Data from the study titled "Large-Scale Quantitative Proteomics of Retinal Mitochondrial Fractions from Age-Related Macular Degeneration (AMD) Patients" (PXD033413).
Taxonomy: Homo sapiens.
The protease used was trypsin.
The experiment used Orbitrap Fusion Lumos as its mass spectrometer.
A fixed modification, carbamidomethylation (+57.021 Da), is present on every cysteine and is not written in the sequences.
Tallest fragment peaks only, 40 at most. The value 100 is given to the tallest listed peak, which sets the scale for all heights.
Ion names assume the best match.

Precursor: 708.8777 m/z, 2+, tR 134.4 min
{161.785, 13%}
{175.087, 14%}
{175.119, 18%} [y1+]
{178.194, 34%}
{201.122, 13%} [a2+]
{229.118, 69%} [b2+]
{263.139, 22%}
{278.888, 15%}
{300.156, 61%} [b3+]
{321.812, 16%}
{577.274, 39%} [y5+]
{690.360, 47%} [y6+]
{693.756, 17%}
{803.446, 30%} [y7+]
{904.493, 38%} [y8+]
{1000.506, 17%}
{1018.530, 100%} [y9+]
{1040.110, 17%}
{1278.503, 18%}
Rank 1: LDAVNTLLAMAER, probability 0.99
Precursor mass error: -2.4 ppm | Intensity explained: 69% | Bond coverage: 8 of 12 | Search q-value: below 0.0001 | Protein: Myoferlin (MYOF, Q9NZM1)